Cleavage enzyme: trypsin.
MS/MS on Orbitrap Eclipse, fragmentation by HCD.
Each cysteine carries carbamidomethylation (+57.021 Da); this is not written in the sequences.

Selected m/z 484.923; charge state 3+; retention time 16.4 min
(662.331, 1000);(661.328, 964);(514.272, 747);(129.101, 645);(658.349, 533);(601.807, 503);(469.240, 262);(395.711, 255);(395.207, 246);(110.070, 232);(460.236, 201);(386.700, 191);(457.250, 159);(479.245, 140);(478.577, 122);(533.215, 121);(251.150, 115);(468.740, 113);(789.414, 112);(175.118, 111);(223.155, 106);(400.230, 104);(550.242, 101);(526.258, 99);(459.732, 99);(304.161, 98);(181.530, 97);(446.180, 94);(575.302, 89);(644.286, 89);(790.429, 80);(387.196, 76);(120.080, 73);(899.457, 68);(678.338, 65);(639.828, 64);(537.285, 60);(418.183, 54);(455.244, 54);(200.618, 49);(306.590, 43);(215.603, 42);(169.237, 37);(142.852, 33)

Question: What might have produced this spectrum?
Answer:
- HLEEKQRVEER (prob. 0.99)

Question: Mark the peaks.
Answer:
m/z 658.349: y10(2+)
m/z 601.807: y9(2+)
m/z 110.070: imm(H)
m/z 479.245: precursor-NH3(3+)
m/z 251.150: b2
m/z 175.118: y1
m/z 223.155: a2
m/z 304.161: y2
m/z 575.302: b9(2+)
m/z 639.828: b10(2+)
m/z 537.285: y8(2+)
Probable co-eluting peptide: RCESKKFGGPGAR (3+), giving y4 400.230, b3 446.180, y5 457.250, y6 514.272, b4 533.215